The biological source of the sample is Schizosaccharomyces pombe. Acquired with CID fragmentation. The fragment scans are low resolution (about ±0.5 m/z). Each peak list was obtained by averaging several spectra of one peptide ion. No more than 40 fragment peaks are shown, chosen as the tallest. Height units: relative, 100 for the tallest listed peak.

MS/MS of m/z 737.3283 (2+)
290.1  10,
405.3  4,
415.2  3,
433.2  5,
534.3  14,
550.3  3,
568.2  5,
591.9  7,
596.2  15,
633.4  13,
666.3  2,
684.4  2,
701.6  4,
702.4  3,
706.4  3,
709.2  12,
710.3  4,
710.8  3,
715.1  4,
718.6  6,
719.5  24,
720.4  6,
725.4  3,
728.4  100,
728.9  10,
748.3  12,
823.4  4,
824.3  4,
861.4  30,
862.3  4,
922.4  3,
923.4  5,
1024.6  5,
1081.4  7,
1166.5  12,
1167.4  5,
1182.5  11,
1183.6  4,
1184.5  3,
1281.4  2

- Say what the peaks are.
  y2 +DR = 290.1, y3 +D = 405.3, y4 +E = 534.3, y5 +V = 633.4, y6 +D = 748.3, y7 +L = 861.4, y8 +Y = 1024.6, y9 +G = 1081.4, y10 +T = 1182.5, y10++ = 591.9, b4-NH3 = 433.2, b5-NH3 = 596.2, b6-NH3 = 709.2, b7-H2O = 823.4, b7-NH3 = 824.3, b8-H2O = 922.4, b8-NH3 = 923.4, b10-H2O = 1166.5, b11-H2O = 1281.4, parent-H2O++ = 728.4, b6-NH3 isotope = 710.3, y7 isotope = 862.3, y10 isotope = 1183.6

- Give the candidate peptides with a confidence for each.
  QYTGYLDVEDDR
ID confidence: 0.99
Also possible: none

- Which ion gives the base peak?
  At m/z 728.4: parent-H2O++, corresponding to the whole peptide after loss of water.